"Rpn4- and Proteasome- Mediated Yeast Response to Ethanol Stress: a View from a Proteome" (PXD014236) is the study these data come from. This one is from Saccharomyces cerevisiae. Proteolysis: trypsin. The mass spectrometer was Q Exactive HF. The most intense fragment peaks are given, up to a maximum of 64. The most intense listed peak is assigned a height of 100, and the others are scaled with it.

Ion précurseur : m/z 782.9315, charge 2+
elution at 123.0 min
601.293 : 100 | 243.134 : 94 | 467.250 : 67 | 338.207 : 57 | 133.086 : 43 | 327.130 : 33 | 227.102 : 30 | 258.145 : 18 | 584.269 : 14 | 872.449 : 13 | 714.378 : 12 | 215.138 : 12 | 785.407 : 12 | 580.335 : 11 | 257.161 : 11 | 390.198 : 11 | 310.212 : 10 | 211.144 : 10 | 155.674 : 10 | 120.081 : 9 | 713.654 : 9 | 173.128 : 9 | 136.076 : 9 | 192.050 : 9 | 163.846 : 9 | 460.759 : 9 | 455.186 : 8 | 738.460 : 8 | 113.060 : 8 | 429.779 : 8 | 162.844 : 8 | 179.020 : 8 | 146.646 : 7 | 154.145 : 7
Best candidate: [-17.0265]-QILEILSALPNDQK (firm)
Modifications: cyclisation to pyroglutamate on the N-terminus; Formula: C70H117N17O23; Mass error: -1.5 ppm; Intensity explained: 71%; Protein match: Vacuolar-sorting protein BRO1 (BRO1, P48582); Protein's organism: Saccharomyces cerevisiae; Measured neutral mass: 1563.848 Da; Residues the ladder does not order: Q1-L3, P10-N11, D12-K14
Annotation: 211.144 = internal-LP, 215.138 = internal-LE-CO, 243.134 = internal-LE, 257.161 = y2-H2O, 258.145 = y2-NH3, 310.212 = a3, 327.130 = internal-PND, 338.207 = b3, 390.198 = y3, 455.186 = internal-PNDQ, 467.250 = b4, 580.335 = b5, 584.269 = y5-NH3, 601.293 = y5, 714.378 = y6, 785.407 = y7, 872.449 = y8